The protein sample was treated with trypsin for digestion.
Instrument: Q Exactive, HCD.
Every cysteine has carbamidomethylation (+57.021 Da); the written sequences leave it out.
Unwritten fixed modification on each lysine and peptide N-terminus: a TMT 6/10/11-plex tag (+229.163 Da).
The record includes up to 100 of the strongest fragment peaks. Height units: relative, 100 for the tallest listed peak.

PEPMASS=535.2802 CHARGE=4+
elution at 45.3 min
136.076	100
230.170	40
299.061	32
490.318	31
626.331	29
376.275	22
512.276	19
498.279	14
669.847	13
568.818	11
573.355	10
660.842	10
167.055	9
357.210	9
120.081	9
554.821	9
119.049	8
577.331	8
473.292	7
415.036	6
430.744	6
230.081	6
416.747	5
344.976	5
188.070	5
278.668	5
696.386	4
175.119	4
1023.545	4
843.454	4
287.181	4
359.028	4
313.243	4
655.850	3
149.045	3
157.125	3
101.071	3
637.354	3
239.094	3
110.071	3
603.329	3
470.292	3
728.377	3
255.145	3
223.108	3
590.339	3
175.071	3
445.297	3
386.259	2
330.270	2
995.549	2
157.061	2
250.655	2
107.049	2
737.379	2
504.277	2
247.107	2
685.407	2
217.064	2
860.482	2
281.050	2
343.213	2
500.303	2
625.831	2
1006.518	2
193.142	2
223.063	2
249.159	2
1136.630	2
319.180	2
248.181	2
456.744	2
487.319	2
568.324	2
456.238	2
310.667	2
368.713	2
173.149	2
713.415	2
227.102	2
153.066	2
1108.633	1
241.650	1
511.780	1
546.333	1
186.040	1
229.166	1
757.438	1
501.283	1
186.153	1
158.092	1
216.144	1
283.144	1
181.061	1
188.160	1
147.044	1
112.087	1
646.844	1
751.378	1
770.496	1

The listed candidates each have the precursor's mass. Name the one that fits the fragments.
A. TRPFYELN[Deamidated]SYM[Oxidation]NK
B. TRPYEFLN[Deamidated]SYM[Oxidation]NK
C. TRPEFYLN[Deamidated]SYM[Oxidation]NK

C; TRPEFYLN[Deamidated]SYM[Oxidation]NK.

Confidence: 99%
Marked peaks: imm(Y) = 136.076; tag ion = 230.170; y2 = 490.318; b8++ = 626.331; y1 = 376.275; b6++ = 512.276; b9++ = 669.847; b7++ = 568.818; y3-CH4SO = 573.355; b9-H2O++ = 660.842; b4++ = 357.210; imm(F) = 120.081; y2-NH3 = 473.292; b5++ = 430.744; b4-NH3 = 696.386; b6 = 1023.545; b5-NH3 = 843.454; y3-CH4SO++ = 287.181; y3 = 637.354; b2-NH3 = 470.292; a6 = 995.549; b5 = 860.482; b6-NH3 = 1006.518; b7 = 1136.630; y3++ = 319.180; b2 = 487.319; y3-NH3++ = 310.667; b4 = 713.415; int. PE = 227.102; a7 = 1108.633; imm(R-NH3) = 112.087; b10++ = 751.378